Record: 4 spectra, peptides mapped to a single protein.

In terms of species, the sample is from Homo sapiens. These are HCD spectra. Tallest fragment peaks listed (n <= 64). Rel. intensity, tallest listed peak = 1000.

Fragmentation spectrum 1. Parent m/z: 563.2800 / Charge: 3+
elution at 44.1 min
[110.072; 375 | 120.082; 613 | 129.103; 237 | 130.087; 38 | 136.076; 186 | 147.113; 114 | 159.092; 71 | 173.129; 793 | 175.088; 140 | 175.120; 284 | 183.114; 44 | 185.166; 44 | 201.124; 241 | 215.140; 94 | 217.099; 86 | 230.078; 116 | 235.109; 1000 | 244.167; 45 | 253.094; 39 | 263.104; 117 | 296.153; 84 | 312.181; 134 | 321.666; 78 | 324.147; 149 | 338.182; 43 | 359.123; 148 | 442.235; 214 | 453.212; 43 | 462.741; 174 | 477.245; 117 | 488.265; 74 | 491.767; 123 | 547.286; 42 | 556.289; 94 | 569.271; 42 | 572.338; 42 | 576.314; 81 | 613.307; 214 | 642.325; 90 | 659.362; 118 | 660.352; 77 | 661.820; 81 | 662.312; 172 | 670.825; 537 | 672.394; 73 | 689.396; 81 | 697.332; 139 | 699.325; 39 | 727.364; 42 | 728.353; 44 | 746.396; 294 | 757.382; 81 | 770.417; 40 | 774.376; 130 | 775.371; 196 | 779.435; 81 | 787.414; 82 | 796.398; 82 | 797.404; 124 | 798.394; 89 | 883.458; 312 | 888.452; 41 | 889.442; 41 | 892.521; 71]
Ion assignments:
m/z 175.120: y1
m/z 312.181: y2
m/z 572.338: y4
m/z 659.362: y5
m/z 746.396: y6
m/z 883.458: y7
m/z 442.235: y7^2
m/z 491.767: y8^2
m/z 556.289: y9^2
m/z 613.307: y10^2
m/z 670.825: y11^2
m/z 727.364: y12^2
m/z 235.109: b2
m/z 547.286: y9-H2O^2
m/z 661.820: y11-H2O^2
m/z 662.312: y11-NH3^2
m/z 217.099: b2-H2O
m/z 173.129: SL-CO internal
m/z 183.114: SL-H2O internal
m/z 201.124: SL internal
m/z 230.078: DN internal
m/z 359.123: DNE internal
m/z 453.212: EVHS internal
m/z 110.072: immonium H
m/z 120.082: immonium F
Rank 1: FSLDNEVHSSFIHR, 0.99

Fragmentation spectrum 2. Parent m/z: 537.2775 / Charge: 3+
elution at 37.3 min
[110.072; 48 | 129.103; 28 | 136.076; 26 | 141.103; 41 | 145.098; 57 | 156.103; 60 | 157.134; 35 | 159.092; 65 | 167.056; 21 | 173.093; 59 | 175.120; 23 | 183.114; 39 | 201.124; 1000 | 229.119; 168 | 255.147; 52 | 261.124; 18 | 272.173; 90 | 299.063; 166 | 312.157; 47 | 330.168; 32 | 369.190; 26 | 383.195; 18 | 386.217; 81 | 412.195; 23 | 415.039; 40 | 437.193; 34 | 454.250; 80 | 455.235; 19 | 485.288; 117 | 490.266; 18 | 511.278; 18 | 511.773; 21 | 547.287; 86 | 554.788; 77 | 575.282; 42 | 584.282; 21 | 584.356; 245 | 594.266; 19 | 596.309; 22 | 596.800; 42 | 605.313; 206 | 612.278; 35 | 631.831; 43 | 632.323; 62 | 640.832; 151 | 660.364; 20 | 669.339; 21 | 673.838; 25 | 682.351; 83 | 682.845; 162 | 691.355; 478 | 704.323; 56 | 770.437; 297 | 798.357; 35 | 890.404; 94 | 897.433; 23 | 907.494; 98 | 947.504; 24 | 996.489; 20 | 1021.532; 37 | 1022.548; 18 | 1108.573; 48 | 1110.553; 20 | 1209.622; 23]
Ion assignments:
m/z 175.120: y1
m/z 272.173: y2
m/z 386.217: y3
m/z 485.288: y4
m/z 584.356: y5
m/z 770.437: y6
m/z 907.494: y7
m/z 454.250: y7^2
m/z 1021.532: y8
m/z 511.278: y8^2
m/z 1108.573: y9
m/z 554.788: y9^2
m/z 1209.622: y10
m/z 605.313: y10^2
m/z 640.832: y11^2
m/z 691.355: y12^2
m/z 229.119: b2
m/z 330.168: b3
m/z 255.147: y2-NH3
m/z 369.190: y3-NH3
m/z 596.309: y10-H2O^2
m/z 596.800: y10-NH3^2
m/z 631.831: y11-H2O^2
m/z 632.323: y11-NH3^2
m/z 682.351: y12-H2O^2
m/z 682.845: y12-NH3^2
m/z 312.157: b3-H2O
m/z 383.195: b4-H2O
m/z 201.124: a2
m/z 145.098: TA-CO internal
m/z 173.093: TA internal
m/z 110.072: immonium H
m/z 159.092: immonium W
Rank 1: DITATSNHWVVNPR, 0.99

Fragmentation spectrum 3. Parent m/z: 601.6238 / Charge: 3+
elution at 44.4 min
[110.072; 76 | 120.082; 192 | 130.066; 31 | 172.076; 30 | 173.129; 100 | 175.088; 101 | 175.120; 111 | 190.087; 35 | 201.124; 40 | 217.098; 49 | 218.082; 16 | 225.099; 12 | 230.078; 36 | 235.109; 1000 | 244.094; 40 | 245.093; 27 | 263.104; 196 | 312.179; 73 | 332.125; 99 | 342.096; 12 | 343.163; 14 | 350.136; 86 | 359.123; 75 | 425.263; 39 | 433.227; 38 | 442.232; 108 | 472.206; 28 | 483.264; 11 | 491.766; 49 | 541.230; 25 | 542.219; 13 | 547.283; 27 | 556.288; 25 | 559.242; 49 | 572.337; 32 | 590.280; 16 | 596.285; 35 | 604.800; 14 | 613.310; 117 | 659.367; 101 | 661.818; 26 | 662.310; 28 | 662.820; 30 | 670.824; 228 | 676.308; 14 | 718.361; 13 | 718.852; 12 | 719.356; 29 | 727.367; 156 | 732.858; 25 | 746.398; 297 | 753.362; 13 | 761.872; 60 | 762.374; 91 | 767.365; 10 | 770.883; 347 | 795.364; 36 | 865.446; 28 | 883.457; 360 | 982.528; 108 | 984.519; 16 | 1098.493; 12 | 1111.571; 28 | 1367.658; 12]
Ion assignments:
m/z 175.120: y1
m/z 312.179: y2
m/z 425.263: y3
m/z 572.337: y4
m/z 659.367: y5
m/z 746.398: y6
m/z 883.457: y7
m/z 442.232: y7^2
m/z 982.528: y8
m/z 491.766: y8^2
m/z 1111.571: y9
m/z 556.288: y9^2
m/z 613.310: y10^2
m/z 670.824: y11^2
m/z 727.367: y12^2
m/z 770.883: y13^2
m/z 263.104: b2
m/z 350.136: b3
m/z 865.446: y7-H2O
m/z 433.227: y7-H2O^2
m/z 547.283: y9-H2O^2
m/z 604.800: y10-NH3^2
m/z 661.818: y11-H2O^2
m/z 662.310: y11-NH3^2
m/z 718.361: y12-H2O^2
m/z 718.852: y12-NH3^2
m/z 761.872: y13-H2O^2
m/z 762.374: y13-NH3^2
m/z 245.093: b2-H2O
m/z 332.125: b3-H2O
m/z 235.109: a2
m/z 173.129: SL-CO internal
m/z 201.124: SL internal
m/z 225.099: HS internal
m/z 230.078: DN internal
m/z 244.094: NE internal
m/z 343.163: LDN internal
m/z 359.123: DNE internal
m/z 472.206: LDNE internal
m/z 110.072: immonium H
m/z 120.082: immonium F
Rank 1: DFSLDNEVHSSFIHR, 0.99

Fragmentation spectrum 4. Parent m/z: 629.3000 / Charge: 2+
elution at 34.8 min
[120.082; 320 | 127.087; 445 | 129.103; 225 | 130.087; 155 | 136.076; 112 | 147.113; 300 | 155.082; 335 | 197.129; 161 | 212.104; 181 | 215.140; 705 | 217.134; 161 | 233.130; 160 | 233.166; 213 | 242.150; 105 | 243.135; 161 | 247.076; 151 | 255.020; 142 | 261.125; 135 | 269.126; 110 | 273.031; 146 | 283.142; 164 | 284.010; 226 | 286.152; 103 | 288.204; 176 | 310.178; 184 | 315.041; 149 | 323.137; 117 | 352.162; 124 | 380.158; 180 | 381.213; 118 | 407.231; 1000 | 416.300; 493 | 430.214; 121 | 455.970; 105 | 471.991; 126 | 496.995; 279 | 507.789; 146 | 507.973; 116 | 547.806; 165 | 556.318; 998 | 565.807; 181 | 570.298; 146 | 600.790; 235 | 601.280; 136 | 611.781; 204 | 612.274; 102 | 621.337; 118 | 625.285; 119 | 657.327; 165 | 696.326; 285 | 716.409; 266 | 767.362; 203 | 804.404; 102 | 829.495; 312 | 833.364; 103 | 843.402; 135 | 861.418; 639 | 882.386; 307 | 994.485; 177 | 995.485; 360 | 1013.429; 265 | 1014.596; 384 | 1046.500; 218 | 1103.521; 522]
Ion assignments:
m/z 147.113: y1
m/z 310.178: y2
m/z 407.231: y3
m/z 570.298: y4
m/z 657.327: y5
m/z 804.404: y6
m/z 861.418: y7
m/z 1046.500: y9
m/z 1103.521: y10
m/z 600.790: y11^2
m/z 155.082: b2
m/z 212.104: b3
m/z 269.126: b4
m/z 601.280: b7
m/z 129.103: y1-H2O
m/z 130.087: y1-NH3
m/z 843.402: y7-H2O
m/z 380.158: b5-NH3
m/z 833.364: b9-H2O
m/z 127.087: a2
m/z 120.082: immonium F
m/z 136.076: immonium Y
Rank 1: GPGGQGFSYPYK, 0.99

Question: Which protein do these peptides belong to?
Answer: Bone morphogenetic protein 7 (BMP7, P18075).

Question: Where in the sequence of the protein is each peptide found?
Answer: DFSLDNEVHSSFIHR (30-44), FSLDNEVHSSFIHR (31-44), GPGGQGFSYPYK (97-108), DITATSNHWVVNPR (227-240).

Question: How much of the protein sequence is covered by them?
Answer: Sequence coverage is 10% (41 of 431 residues).